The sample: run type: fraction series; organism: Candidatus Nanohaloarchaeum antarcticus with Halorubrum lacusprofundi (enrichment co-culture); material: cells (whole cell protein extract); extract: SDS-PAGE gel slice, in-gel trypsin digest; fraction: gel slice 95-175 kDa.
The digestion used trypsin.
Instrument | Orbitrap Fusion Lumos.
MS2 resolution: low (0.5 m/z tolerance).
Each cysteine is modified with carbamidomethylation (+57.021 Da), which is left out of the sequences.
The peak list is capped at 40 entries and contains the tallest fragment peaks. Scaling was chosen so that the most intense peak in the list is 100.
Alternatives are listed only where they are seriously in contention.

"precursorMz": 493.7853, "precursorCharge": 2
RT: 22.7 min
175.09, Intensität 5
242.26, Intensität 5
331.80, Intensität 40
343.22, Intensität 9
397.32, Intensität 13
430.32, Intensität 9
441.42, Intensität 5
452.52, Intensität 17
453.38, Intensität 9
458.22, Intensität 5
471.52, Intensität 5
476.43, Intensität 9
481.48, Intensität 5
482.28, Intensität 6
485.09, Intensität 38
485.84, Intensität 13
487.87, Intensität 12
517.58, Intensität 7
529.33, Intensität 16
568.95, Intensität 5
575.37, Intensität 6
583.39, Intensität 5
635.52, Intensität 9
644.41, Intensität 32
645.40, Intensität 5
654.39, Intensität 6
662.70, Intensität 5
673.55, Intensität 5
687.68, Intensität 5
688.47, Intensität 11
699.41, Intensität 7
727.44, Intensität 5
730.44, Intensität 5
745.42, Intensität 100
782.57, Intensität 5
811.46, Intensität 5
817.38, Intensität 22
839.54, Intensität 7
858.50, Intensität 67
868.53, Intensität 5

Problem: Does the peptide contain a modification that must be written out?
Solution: No, there is none to report.

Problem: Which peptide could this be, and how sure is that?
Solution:
#1 KLTDVTGPR (firm, 99%)

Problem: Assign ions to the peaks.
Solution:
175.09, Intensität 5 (y1)
242.26, Intensität 5 (b2)
331.80, Intensität 40 (unknown)
343.22, Intensität 9 (b3)
397.32, Intensität 13 (unknown)
430.32, Intensität 9 (y4)
441.42, Intensität 5 (unknown)
452.52, Intensität 17 (unknown)
453.38, Intensität 9 (unknown)
458.22, Intensität 5 (b4)
471.52, Intensität 5 (unknown)
476.43, Intensität 9 (unknown)
481.48, Intensität 5 (unknown)
482.28, Intensität 6 (unknown)
485.09, Intensität 38 (prec-H2O++)
485.84, Intensität 13 (unknown)
487.87, Intensität 12 (unknown)
517.58, Intensität 7 (unknown)
529.33, Intensität 16 (y5)
568.95, Intensität 5 (unknown)
575.37, Intensität 6 (unknown)
583.39, Intensität 5 (unknown)
635.52, Intensität 9 (unknown)
644.41, Intensität 32 (y6)
645.40, Intensität 5 (y6 iso1)
654.39, Intensität 6 (unknown)
662.70, Intensität 5 (unknown)
673.55, Intensität 5 (unknown)
687.68, Intensität 5 (unknown)
688.47, Intensität 11 (unknown)
699.41, Intensität 7 (unknown)
727.44, Intensität 5 (y7-H2O)
730.44, Intensität 5 (unknown)
745.42, Intensität 100 (y7)
782.57, Intensität 5 (unknown)
811.46, Intensität 5 (unknown)
817.38, Intensität 22 (unknown)
839.54, Intensität 7 (unknown)
858.50, Intensität 67 (y8)
868.53, Intensität 5 (unknown)